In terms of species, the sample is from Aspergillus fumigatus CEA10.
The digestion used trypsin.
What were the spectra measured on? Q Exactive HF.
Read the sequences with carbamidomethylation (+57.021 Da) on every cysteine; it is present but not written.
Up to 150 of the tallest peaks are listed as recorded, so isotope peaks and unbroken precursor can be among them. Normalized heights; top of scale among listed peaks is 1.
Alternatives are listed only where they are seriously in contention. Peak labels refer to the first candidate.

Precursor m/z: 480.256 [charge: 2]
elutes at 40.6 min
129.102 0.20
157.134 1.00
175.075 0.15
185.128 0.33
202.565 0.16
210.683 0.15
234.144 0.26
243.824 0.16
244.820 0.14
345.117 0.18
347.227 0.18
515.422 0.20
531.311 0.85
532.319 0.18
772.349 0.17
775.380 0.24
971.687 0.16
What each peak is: 129.102 = y1-H2O; 157.134 = a2; 185.128 = b2; 234.144 = y2; 347.227 = y3; 531.311 = y5; 532.319 = y5+i; 775.380 = y7
What it could be: {"ALEDPSLSK": 0.99}
PTMs: none
Calculated monoisotopic mass: 958.4971 Da
Share of listed intensity explained: 69%
Cleavages seen: 4 of 8
Source protein: Acetyl-CoA carboxylase (CUT6, A0A9P8NP38)
Organism: Aspergillus fumigatus
Observed mass: 958.497 Da
Order not fixed by the main ion series: A1-L2, E3-D4, P5-S6, S8-K9